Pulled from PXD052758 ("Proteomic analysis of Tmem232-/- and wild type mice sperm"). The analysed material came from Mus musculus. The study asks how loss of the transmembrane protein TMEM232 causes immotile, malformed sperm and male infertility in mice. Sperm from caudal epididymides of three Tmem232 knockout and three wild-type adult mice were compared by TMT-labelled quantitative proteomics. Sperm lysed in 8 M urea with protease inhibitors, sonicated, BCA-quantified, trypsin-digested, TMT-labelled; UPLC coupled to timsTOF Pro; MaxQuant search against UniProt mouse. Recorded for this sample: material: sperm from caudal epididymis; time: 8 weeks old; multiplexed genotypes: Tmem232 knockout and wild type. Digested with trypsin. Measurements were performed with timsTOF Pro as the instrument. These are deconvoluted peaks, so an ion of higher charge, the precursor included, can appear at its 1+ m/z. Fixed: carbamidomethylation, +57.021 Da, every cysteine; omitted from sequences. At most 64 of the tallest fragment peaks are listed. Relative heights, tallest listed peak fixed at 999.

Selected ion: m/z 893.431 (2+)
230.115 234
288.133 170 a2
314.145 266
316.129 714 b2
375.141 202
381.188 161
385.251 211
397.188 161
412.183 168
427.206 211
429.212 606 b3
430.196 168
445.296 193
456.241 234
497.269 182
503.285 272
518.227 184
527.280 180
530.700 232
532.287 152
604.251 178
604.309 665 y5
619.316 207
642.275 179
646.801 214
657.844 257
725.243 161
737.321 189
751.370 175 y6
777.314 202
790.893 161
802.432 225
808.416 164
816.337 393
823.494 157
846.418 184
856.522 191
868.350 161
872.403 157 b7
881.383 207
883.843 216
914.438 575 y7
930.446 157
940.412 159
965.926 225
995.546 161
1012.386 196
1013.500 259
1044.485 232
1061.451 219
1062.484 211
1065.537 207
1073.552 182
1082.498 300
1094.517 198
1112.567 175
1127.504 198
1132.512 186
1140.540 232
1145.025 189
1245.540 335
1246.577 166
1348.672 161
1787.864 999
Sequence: WEIINSEYFTAEQR
Conf.: 55%
Observed mass: 1784.847 Da